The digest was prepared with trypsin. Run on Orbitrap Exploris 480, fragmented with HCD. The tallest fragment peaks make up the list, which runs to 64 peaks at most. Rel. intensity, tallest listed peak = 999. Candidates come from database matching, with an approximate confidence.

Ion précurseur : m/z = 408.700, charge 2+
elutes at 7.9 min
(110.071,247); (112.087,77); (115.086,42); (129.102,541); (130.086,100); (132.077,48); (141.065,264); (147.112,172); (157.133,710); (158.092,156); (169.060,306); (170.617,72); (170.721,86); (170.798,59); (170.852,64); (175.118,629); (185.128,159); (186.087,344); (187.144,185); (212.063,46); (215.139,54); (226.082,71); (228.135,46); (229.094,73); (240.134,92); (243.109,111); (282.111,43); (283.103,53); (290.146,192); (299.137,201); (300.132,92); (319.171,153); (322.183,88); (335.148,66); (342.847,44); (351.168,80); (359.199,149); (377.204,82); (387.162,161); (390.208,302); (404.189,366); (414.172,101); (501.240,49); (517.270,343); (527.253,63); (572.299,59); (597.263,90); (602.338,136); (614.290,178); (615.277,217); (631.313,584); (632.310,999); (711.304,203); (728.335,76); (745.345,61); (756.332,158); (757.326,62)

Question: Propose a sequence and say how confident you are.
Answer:
- ANNLNDR - confident, 99%

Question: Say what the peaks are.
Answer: 175.118 = y1+, 290.146 = y2+, 404.189 = y3+, 517.270 = y4+, 631.313 = y5+, 745.345 = y6+, 186.087 = b2+, 300.132 = b3+, 527.253 = b5+, 387.162 = y3-NH3+, 614.290 = y5-NH3+, 728.335 = y6-NH3+, 169.060 = b2-NH3+, 283.103 = b3-NH3+, 158.092 = a2+, 112.087 = Imm-R-NH3

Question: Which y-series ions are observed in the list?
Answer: y1, y2, y3, y4, y5 and y6.

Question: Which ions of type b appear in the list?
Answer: b2, b3 and b5.